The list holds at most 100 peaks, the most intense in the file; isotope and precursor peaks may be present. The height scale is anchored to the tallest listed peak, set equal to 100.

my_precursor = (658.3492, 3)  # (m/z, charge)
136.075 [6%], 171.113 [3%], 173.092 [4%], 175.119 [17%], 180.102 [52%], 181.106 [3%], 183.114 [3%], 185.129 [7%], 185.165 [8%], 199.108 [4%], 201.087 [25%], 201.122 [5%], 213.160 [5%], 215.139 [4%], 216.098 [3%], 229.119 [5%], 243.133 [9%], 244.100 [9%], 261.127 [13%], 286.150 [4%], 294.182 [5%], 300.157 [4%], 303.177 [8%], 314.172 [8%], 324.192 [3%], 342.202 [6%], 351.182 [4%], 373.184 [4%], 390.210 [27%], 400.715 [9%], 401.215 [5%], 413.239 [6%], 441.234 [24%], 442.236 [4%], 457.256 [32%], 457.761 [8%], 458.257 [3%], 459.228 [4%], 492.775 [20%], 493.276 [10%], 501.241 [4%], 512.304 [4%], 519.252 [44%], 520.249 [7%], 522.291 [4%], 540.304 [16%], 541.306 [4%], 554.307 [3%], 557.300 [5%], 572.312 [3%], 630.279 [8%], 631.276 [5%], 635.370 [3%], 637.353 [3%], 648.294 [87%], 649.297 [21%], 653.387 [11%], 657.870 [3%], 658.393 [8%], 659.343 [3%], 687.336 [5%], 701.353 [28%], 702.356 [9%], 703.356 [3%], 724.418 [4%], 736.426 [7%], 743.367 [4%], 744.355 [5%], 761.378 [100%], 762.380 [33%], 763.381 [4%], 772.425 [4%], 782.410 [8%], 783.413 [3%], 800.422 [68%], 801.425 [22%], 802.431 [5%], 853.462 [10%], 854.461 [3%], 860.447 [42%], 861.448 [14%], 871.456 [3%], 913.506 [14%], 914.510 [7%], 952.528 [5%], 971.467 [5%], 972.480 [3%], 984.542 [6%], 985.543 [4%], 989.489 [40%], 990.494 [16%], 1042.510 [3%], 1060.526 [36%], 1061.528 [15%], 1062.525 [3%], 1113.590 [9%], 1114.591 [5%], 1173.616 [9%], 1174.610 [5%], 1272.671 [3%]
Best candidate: LM[Oxidation]PTLEVLAEVLEESQR (confident, 99%)
Chemical formula: C85H145N21O30S | Precursor error: +3.6 ppm | Explained intensity: 79% | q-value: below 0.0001 | From protein: RNA helicase (Esi_0028_0100, D8LK23) | Residues: 583-599 | Organism: Ectocarpus siliculosus | Precursor neutral mass: 1972.026 Da | Order not fixed by the main ion series: L1-M2, P3-T4
Peaks accounted for:
171.113 → internal PT-CO
173.092 → internal AE-CO
175.119 → y1
185.129 → internal LA
185.165 → internal VL-CO
199.108 → internal PT
201.087 → internal AE
201.122 → internal EV-CO
213.160 → internal VL
215.139 → internal TL
216.098 → internal SQ
229.119 → internal EV
243.133 → internal LE
261.127 → b2
286.150 → y2-NH3
294.182 → b3-CH4SO
300.157 → internal AEV
303.177 → y2
314.172 → internal LAE
324.192 → internal LEV-H2O
342.202 → internal LEV
373.184 → y3-NH3
390.210 → y3
413.239 → internal EVLA
441.234 → internal PTLE
442.236 → internal PTLE M+1
459.228 → b4
501.241 → y4-H2O
519.252 → y4
540.304 → internal PTLEV
541.306 → internal PTLEV M+1
572.312 → b5
630.279 → y5-H2O
637.353 → b6-CH4SO
648.294 → y5
649.297 → y5 M+1
653.387 → internal PTLEVL
701.353 → b6
702.356 → b6 M+1
703.356 → b6 M+2
736.426 → b7-CH4SO
743.367 → y6-H2O
744.355 → y6-NH3
761.378 → y6
762.380 → y6 M+1
763.381 → y6 M+2
772.425 → a7
782.410 → b7-H2O
783.413 → b7-H2O M+1
800.422 → b7
801.425 → b7 M+1
802.431 → b7 M+2
860.447 → y7
861.448 → y7 M+1
913.506 → b8
914.510 → b8 M+1
984.542 → b9
985.543 → b9 M+1
989.489 → y8
990.494 → y8 M+1
1042.510 → y9-H2O
1060.526 → y9
1061.528 → y9 M+1
1062.525 → y9 M+2
1113.590 → b10
1114.591 → b10 M+1
1173.616 → y10
1174.610 → y10 M+1
1272.671 → y11

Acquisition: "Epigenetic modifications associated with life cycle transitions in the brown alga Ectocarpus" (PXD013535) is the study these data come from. The sample is from Ectocarpus siliculosus. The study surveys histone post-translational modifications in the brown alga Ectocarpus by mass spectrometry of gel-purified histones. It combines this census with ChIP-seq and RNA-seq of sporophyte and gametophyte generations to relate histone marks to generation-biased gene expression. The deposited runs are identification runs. The sample: strain: Ec32; material: histones from isolated nuclei; extract: acid-extracted histones, SDS-PAGE gel band, protease digest. Digestion protease: trypsin. The measurements used Q Exactive HF-X as the mass spectrometer and HCD for fragmentation.